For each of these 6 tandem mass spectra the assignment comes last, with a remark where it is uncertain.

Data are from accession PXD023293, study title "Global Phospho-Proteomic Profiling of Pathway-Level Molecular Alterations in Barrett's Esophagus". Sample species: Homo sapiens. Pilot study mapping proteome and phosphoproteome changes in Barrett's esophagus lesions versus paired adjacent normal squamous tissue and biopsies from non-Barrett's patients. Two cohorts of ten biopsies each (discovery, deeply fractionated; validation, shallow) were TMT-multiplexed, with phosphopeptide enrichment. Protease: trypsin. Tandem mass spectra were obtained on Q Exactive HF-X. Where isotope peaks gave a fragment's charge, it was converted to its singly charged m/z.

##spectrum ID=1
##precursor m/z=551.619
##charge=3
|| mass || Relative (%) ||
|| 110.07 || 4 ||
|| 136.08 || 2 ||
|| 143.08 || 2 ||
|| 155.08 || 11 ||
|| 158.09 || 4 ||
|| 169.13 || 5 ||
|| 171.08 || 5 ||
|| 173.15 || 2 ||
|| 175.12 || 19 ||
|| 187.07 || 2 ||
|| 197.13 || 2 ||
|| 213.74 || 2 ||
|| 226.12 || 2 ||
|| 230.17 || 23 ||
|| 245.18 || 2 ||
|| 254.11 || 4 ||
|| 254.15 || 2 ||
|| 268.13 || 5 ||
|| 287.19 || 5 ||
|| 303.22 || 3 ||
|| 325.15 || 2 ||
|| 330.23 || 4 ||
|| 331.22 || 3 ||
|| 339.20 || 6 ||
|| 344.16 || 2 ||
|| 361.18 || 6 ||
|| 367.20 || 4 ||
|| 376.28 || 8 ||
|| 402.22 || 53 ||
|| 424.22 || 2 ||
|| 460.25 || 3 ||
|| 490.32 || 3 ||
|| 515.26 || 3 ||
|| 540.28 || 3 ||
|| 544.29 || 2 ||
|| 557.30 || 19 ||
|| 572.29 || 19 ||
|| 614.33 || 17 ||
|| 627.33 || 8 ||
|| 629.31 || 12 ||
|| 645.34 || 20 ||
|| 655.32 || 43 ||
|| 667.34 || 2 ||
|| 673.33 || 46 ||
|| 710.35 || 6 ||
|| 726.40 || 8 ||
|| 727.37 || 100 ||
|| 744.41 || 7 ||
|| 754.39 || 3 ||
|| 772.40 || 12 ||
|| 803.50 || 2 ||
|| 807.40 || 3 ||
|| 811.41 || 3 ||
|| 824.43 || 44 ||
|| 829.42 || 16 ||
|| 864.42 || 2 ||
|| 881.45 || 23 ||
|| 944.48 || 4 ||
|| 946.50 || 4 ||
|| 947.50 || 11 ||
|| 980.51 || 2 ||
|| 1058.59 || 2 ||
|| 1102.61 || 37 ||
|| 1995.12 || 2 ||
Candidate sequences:
- [TMT6plex]-GDP[Oxidation]GTVGPP[Oxidation]GPVGER [fairly high]
Modifications: a TMT 6/10/11-plex tag on the N-terminus, oxidation on P3 and oxidation on P9
Formula: C67[13C]4H114N19[15N]O25
Theoretical neutral mass: 1651.8369 Da
Bonds covered: 13 of 14
Observed mass: 1651.835 Da
Stretches of unproven order: G13-E14
Fragment ions: 175.12 is y1 | 361.18 is y3 | 460.25 is y4 | 557.30 is y5 | 614.33 is y6 | 727.37 is y7 | 824.43 is y8 | 881.45 is y9 | 980.51 is y10 | 287.19 is b1 | 402.22 is b2 | 515.26 is b3 | 572.29 is b4 | 673.33 is b5 | 772.40 is b6 | 829.42 is b7 | 158.09 is y1-17 | 344.16 is y3-17 | 540.28 is y5-17 | 710.35 is y7-17 | 807.40 is y8-17 | 864.42 is y9-17 | 655.32 is b5-18 | 754.39 is b6-18 | 811.41 is b7-18 | 544.29 is a4 | 645.34 is a5 | 744.41 is a6 | 143.08 is internal-P[Oxidation]G-28 | 155.08 is internal-GP | 169.13 is internal-PV-28 | 171.08 is internal-P[Oxidation]G | 187.07 is internal-GE | 197.13 is internal-PV | 254.15 is internal-VGP | 268.13 is internal-GPP[Oxidation] | 367.20 is internal-VGPP[Oxidation] | 424.22 is internal-P[Oxidation]GPVG | 230.17 is cleaved tag

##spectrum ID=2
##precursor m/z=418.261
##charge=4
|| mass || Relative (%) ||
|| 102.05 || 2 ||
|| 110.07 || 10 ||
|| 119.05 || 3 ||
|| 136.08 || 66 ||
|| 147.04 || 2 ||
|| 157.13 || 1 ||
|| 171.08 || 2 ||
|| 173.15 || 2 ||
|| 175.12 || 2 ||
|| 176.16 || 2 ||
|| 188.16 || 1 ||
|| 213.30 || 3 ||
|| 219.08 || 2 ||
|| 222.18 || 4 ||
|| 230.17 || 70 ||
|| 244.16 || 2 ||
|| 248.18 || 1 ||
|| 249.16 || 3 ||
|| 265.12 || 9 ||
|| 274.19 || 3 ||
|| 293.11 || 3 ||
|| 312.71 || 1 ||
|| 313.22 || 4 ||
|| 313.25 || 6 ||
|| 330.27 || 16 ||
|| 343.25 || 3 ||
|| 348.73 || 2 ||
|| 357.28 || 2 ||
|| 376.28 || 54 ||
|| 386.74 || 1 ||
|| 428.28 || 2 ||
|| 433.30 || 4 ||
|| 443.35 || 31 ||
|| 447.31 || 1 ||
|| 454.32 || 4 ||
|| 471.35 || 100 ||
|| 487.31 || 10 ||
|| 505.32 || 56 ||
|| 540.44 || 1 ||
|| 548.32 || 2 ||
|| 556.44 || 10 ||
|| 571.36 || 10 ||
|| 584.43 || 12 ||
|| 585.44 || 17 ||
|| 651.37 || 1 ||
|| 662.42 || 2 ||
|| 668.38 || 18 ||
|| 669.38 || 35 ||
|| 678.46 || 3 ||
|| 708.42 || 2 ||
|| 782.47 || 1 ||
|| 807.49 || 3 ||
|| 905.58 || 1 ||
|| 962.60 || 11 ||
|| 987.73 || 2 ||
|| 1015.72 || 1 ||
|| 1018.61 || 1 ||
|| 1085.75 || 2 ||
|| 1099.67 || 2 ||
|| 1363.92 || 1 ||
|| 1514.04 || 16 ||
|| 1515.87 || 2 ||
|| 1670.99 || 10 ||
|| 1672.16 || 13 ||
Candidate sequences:
- [TMT6plex]-ILDHGK[TMT6plex]DGK[TMT6plex] [fairly high]
Modifications: a TMT 6/10/11-plex tag on the N-terminus, a TMT 6/10/11-plex tag on K6 and a TMT 6/10/11-plex tag on K9
Formula: C66[13C]12H131N16[15N]3O20
Theoretical neutral mass: 1669.0131 Da
Bonds covered: 7 of 8
Observed mass: 1669.015 Da
Stretches of unproven order: L2-D3
Fragment ions: 376.28 is y1 | 433.30 is y2 | 548.32 is y3 | 905.58 is y4 | 962.60 is y5 | 1099.67 is y6 | 343.25 is b1 | 571.36 is b3 | 708.42 is b4 | 110.07 is Imm-H | 230.17 is cleaved tag

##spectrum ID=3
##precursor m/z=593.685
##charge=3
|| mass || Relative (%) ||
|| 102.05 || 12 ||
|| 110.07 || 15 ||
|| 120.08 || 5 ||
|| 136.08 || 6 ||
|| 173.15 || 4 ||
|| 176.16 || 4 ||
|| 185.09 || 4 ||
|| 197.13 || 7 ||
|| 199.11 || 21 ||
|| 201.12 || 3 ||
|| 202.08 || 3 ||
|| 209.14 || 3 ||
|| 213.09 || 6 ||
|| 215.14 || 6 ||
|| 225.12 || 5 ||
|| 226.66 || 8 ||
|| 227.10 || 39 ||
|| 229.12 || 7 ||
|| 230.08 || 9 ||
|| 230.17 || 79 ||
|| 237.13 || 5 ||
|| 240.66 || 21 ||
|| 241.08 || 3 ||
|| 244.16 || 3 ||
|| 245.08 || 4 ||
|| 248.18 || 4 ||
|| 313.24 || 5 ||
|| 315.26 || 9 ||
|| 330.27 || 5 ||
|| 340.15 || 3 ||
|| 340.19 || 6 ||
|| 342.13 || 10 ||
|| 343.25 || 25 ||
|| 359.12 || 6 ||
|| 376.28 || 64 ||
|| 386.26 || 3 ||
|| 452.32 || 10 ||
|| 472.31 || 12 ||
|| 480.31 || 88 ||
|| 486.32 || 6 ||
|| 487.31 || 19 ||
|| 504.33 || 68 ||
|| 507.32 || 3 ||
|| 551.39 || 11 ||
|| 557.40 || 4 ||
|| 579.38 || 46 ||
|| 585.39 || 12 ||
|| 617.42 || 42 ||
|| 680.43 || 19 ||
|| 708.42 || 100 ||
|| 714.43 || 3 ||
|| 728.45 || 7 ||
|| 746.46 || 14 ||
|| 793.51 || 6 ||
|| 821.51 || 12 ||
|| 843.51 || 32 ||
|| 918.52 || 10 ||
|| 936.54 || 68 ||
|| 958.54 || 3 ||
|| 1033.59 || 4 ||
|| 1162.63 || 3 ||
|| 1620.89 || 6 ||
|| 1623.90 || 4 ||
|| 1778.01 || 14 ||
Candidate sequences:
- [TMT6plex]-LHVEIDPEIQK[TMT6plex] [high]
Modifications: a TMT 6/10/11-plex tag on the N-terminus and a TMT 6/10/11-plex tag on K11
Formula: C75[13C]8H137N17[15N]2O23
Theoretical neutral mass: 1778.0344 Da
Bonds covered: 10 of 10
Observed mass: 1778.033 Da
Stretches of unproven order: none
Fragment ions: 376.28 is y1 | 504.33 is y2 | 617.42 is y3 | 746.46 is y4 | 843.51 is y5 | 958.54 is y6 | 343.25 is b1 | 480.31 is b2 | 240.66 is b2^2 | 579.38 is b3 | 708.42 is b4 | 821.51 is b5 | 936.54 is b6 | 1033.59 is b7 | 1162.63 is b8 | 486.32 is y2-18 | 487.31 is y2-17 | 244.16 is y2-17^2 | 728.45 is y4-18 | 918.52 is b6-18 | 315.26 is a1 | 452.32 is a2 | 551.39 is a3 | 680.43 is a4 | 793.51 is a5 | 185.09 is internal-DP-28 | 199.11 is internal-PE-28 | 201.12 is internal-VE-28 | 209.14 is internal-HV-28 | 213.09 is internal-DP | 227.10 is internal-PE | 229.12 is internal-VE | 237.13 is internal-HV | 340.19 is internal-PEI | 342.13 is internal-DPE | 102.05 is Imm-E | 110.07 is Imm-H | 230.17 is cleaved tag

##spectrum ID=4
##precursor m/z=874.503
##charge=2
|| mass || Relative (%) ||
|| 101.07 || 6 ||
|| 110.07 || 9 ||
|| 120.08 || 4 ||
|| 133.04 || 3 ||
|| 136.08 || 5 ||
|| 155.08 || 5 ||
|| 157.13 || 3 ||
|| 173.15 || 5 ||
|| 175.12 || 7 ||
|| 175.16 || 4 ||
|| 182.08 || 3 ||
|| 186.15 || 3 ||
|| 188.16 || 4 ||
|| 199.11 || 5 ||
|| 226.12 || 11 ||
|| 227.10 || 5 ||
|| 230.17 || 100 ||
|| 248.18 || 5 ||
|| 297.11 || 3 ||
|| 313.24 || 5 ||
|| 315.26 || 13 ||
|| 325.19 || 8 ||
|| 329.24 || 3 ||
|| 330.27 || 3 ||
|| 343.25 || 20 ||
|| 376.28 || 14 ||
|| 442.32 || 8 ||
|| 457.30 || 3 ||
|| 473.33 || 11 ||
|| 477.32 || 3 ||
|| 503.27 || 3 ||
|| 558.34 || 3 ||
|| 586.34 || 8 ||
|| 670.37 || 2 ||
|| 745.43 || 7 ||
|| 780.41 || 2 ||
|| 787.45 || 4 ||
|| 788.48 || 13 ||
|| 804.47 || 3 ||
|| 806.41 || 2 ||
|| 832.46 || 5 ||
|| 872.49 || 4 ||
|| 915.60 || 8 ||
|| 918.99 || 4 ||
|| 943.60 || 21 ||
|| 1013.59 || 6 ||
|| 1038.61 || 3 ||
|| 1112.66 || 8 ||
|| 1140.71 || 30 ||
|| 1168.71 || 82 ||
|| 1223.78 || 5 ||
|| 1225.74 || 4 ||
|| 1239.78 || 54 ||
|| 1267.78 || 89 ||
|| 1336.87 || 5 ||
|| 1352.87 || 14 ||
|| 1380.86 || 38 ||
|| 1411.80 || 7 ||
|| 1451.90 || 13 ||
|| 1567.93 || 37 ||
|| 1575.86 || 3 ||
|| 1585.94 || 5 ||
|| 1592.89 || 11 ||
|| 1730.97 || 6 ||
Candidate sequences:
- [TMT6plex]-INEK[TMT6plex]PQVIADY [high]
Modifications: a TMT 6/10/11-plex tag on the N-terminus and a TMT 6/10/11-plex tag on K4
Formula: C74[13C]8H132N16[15N]2O23
Theoretical neutral mass: 1746.9922 Da
Bonds covered: 9 of 10
Observed mass: 1746.991 Da
Stretches of unproven order: P5-Q6
Fragment ions: 182.08 is y1 | 297.11 is y2 | 343.25 is b1 | 457.30 is b2 | 586.34 is b3 | 943.60 is b4 | 1168.71 is b6 | 1267.78 is b7 | 1380.86 is b8 | 1451.90 is b9 | 315.26 is a1 | 558.34 is a3 | 915.60 is a4 | 1140.71 is a6 | 1239.78 is a7 | 1352.87 is a8 | 325.19 is internal-PQV | 101.07 is Imm-Q | 136.08 is Imm-Y | 230.17 is cleaved tag

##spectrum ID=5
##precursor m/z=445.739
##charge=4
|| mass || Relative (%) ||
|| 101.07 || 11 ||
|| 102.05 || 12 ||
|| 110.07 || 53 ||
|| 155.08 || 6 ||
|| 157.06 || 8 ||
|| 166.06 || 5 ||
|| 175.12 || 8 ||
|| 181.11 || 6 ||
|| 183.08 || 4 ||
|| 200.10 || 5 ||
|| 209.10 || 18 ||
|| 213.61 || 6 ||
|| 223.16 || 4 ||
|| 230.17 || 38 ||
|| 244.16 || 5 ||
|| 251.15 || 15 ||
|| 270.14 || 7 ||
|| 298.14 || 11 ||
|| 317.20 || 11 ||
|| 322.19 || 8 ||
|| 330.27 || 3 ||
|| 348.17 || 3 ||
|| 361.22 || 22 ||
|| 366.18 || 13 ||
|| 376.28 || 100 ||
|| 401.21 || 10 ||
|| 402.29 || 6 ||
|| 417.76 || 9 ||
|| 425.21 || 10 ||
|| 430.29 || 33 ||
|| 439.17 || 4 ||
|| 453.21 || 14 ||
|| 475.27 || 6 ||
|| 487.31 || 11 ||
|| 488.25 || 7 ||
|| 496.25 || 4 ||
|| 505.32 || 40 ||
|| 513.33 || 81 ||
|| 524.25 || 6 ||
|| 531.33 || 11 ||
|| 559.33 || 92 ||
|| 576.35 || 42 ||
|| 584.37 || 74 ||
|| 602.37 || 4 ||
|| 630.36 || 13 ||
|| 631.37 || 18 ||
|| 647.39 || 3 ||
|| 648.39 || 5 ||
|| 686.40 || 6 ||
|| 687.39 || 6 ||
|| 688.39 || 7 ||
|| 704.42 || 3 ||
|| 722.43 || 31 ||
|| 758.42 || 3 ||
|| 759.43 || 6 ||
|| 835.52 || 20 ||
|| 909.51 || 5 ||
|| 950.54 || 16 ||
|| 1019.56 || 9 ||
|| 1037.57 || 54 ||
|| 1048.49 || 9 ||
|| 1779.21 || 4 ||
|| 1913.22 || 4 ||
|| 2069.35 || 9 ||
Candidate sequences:
- DWHLK[TMT6plex]QSPASPER [medium]
Observed mass: 1778.927 Da
Fragment ions: 175.12 is y1 | 401.21 is y3 | 488.25 is y4 | 439.17 is b3 | 909.51 is b5 | 1037.57 is b6 | 1019.56 is b6-18 | 101.07 is Imm-Q | 102.05 is Imm-E | 110.07 is Imm-H | 230.17 is cleaved tag

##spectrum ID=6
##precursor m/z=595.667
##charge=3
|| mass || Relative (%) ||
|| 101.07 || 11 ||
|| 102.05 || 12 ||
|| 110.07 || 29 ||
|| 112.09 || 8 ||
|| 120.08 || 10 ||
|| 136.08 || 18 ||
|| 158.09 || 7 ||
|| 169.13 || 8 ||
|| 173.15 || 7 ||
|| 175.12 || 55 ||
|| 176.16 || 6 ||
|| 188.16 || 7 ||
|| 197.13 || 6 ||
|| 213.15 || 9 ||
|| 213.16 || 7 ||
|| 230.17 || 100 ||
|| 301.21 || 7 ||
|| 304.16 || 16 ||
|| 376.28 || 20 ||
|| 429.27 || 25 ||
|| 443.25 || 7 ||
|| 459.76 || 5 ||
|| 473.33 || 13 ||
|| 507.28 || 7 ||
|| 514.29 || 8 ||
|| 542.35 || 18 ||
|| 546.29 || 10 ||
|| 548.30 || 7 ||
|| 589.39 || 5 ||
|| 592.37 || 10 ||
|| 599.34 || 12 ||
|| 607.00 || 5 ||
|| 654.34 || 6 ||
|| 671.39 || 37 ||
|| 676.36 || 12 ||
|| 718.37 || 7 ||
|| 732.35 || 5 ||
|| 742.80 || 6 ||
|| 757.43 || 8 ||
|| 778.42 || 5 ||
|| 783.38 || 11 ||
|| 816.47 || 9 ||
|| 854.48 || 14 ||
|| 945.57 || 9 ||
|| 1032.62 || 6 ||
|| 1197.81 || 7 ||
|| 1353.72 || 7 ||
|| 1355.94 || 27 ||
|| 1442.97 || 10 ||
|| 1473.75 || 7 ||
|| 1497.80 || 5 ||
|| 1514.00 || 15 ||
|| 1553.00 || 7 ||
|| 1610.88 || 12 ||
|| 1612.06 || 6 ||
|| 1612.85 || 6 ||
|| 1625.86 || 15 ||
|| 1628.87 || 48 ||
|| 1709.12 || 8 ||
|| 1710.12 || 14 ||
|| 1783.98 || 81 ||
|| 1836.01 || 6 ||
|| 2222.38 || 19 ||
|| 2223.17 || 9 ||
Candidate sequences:
- [TMT6plex]-GFGGQYGIQK[TMT6plex]DR with an M+1 precursor [medium]
Observed mass: 1783.979 Da (M+1 peak)
Fragment ions: 175.12 is y1 | 945.57 is y6 | 1497.80 is y11 | 548.30 is b4 | 676.36 is b5 | 158.09 is y1-17 | 1783.98 is prec | 101.07 is Imm-Q | 112.09 is Imm-R-17 | 120.08 is Imm-F | 136.08 is Imm-Y | 230.17 is cleaved tag